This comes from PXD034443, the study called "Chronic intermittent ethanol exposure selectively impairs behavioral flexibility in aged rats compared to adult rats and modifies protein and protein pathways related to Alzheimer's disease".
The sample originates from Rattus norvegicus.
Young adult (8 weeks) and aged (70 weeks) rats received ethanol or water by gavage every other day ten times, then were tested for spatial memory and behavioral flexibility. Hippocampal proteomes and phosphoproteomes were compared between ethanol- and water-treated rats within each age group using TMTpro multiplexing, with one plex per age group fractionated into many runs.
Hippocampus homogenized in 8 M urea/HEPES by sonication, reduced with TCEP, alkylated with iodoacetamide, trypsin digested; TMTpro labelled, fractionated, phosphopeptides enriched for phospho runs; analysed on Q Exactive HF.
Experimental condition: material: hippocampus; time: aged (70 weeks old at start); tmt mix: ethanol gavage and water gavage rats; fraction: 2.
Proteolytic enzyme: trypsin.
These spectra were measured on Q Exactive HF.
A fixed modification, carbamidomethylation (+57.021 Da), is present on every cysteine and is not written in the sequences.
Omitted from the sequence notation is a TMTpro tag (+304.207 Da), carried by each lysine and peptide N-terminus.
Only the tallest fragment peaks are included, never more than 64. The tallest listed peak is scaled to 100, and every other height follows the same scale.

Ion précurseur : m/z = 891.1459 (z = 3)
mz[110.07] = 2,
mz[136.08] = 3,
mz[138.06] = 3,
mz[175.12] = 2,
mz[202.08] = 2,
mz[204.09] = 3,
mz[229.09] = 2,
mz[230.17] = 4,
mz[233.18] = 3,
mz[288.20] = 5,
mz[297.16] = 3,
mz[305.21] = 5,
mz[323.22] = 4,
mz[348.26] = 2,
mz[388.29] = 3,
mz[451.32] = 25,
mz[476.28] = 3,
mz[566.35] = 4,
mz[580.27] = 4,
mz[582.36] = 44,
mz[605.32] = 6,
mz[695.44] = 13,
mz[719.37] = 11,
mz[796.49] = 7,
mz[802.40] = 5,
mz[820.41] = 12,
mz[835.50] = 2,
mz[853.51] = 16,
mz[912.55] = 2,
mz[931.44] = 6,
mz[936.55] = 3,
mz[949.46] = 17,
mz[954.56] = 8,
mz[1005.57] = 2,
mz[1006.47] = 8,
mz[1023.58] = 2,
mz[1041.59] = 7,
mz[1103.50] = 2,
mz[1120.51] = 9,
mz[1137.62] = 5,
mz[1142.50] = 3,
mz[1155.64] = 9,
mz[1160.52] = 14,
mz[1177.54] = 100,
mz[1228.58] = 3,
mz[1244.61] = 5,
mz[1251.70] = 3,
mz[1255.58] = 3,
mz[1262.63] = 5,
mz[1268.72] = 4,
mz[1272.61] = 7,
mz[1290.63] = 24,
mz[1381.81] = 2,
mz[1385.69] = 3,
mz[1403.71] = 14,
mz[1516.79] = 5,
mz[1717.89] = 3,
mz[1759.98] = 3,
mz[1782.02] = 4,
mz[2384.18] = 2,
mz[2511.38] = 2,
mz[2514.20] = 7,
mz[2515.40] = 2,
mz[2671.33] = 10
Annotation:
- y1 +K, 451.32
- y2 +M, 582.36
- y3 +I, 695.44
- y4 +T, 796.49
- y5 +G, 853.51
- y6 +T, 954.56
- y7 +S, 1041.59
- y8 +N, 1155.64
- y9 +L, 1268.72
- y10 +L, 1381.81
- b2 +GN, 476.28
- b3 +E, 605.32
- b4 +N, 719.37
- b5 +T, 820.41
- b6 +E, 949.46
- b7 +G, 1006.47
- b8 +N, 1120.51
- b9 +G, 1177.54
- b10 +L, 1290.63
- b11 +L, 1403.71
- b12 +L, 1516.79
- y5-H2O, 835.50
- y6-H2O, 936.55
- y7-H2O, 1023.58
- y8-H2O, 1137.62
- y9-NH3, 1251.70
- b5-H2O, 802.40
- b6-H2O, 931.44
- b8-NH3, 1103.50
- b9-NH3, 1160.52
- b10-H2O, 1272.61
- b11-H2O, 1385.69
- a10, 1262.63
- internal NS, 202.08
- internal GNG, 229.09
- whole tag, 305.21
Candidates:
- GNENTEGNGLLLNSTGTIMK 99%
PTMs: only the fixed ones
Molecular formula: C100[13C]14H193N27[15N]4O39S
Precursor mass error: +0.6 ppm
Share of listed intensity explained: 81%
Protein: Zinc finger FYVE domain-containing protein (Zfyve9, A6JYW0)
Measured neutral mass: 2670.416 Da